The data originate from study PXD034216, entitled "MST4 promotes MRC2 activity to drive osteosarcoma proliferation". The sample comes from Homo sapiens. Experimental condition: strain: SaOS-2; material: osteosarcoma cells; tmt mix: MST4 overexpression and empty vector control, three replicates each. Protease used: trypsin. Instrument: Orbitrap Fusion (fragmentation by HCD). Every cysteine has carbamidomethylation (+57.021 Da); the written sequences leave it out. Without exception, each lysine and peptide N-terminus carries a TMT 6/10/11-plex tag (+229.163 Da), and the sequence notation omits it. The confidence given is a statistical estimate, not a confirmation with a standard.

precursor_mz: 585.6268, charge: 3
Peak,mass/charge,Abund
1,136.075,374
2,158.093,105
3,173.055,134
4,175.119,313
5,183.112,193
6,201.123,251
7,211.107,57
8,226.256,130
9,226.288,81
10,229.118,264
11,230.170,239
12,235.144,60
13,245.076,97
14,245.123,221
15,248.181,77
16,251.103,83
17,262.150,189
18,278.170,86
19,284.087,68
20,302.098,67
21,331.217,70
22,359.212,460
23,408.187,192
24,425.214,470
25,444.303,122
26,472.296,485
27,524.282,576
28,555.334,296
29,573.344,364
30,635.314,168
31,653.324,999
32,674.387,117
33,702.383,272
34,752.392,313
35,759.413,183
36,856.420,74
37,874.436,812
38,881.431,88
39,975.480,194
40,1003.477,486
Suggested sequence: EITEGDEVEVYSR (confidence 0.99)
Modifications: only the fixed ones; Calculated monoisotopic mass: 1753.8573 Da; Precursor error: +0.7 ppm; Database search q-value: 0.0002; Protein: RNA-binding protein FXR2 (FXR2, P51116); Position in protein: 68-80; Measured neutral mass: 1753.859 Da; Residues whose order the peaks leave open: none
Peak labels: imm(Y) (136.075), y1-NH3 (158.093), internal-GD (173.055), y1 (175.119), internal-EV-CO (201.123), internal-EV-H2O (211.107), internal-EV (229.118), tag ion (230.170), internal-DE (245.076), y2-NH3 (245.123), internal-YS (251.103), y2 (262.150), internal-EGD-H2O (284.087), internal-EGD (302.098), a1 (331.217), b1 (359.212), y3-NH3 (408.187), y3 (425.214), a2 (444.303), b2 (472.296), y4 (524.282), b3-H2O (555.334), b3 (573.344), y5-H2O (635.314), y5 (653.324), a4 (674.387), b4 (702.383), y6 (752.392), b5 (759.413), b6-H2O (856.420), b6 (874.436), y7 (881.431), a7 (975.480), b7 (1003.477)